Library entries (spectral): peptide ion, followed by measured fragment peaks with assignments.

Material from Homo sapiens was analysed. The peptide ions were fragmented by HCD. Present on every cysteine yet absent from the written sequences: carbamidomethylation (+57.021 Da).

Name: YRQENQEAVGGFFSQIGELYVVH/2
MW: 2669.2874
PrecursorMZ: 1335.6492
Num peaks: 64
110.072 35 imm. H
120.081 4 imm. F
136.076 4 imm. Y
156.077 100 y1+
237.135 9 y2-H2O+
255.146 53 y2+
263.140 3 internal YV
277.156 3 internal LY
300.156 7 internal EAV
303.146 4 b2-NH3+
320.172 4 b2+
354.214 20 y3+
376.224 3 internal LYV
463.220 4 internal GELY
517.278 18 y4+
562.289 5
577.274 6 b4+
624.278 3
630.362 8 y5+
691.316 5 b5+
737.363 4
816.428 13 y7+
819.375 6 b6+
862.396 4 b15-H2O++
862.893 5 b15-NH3++
871.401 6 b15++
919.436 4 b16-NH3++
920.423 4 a7+
923.428 3
927.944 7 b16++
929.511 5 y8+
948.418 18 b7+
956.458 3 b17++
1012.467 5 b18-NH3++
1017.474 3
1019.456 16 b8+
1020.976 11 b18++
1036.510 3
1069.012 4 b19-NH3++
1077.518 7 b19++
1090.530 10 a9+
1118.525 40 b9+
1144.604 4 y10+
1150.540 3 b20-NH3++
1159.051 4 b20++
1175.547 9 b10+
1199.579 3 b21-H2O++
1208.584 3 b21++
1232.566 6 b11+
1258.119 3 b22++
1326.651 6 precursor-H2O++
1327.147 10 precursor-NH3++
1351.639 3 a12+
1379.639 10 b12+
1499.716 3
1526.707 10 b13+
1552.786 8 y14+
1613.735 4 b14+
1651.876 4
1741.799 7 b15+
1826.892 5 a16+
1854.883 8 b16+
2040.954 5 b18+
2154.033 3 b19+
Certainty: confident, 99%

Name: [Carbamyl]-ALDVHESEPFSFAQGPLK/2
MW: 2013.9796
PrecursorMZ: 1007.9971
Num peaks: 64
120.081 9 imm. F
129.102 15 y1-H2O+
130.086 8 y1-NH3+
147.113 26 y1+
155.081 12 internal GP
166.061 9
183.149 18 internal PL-CO
211.144 13 internal PL
217.134 14 internal PF-CO
228.134 30 b2+
237.135 19 internal VH
239.114 9 internal HE-CO
245.128 10 internal PF
267.109 40 internal HE
268.165 10 internal GPL
273.124 17
300.155 52
314.149 9
340.187 8
343.161 82 b3+
351.204 10
357.250 34 y3+
366.178 17 internal VHE
414.271 100 y4+
442.230 24 b4+
481.205 8 internal DVHE
483.183 28 internal HESE
508.289 10
524.319 19
525.303 24 y5-NH3+
536.284 15
542.330 24 y5+
551.294 9 a5+
562.263 8
579.288 47 b5+
582.252 9
613.367 47 y6+
665.326 18
678.328 15 internal PFSFAQ
691.308 11
708.332 32 b6+
752.360 11
760.436 16 y7+
778.890 8
787.386 28 y14++
795.368 12 b7+
836.928 9 y15++
847.469 21 y8+
863.394 8
881.402 16
896.414 18 a8+
906.398 15 b8-H2O+
924.405 22 b8+
987.007 13
1000.002 9
1032.453 8
1075.581 8
1091.589 98 y10+
1160.514 10
1220.629 15 y11+
1307.664 55 y12+
1418.716 10
1436.707 46 y13+
1573.763 35 y14+
Certainty: confident, 99%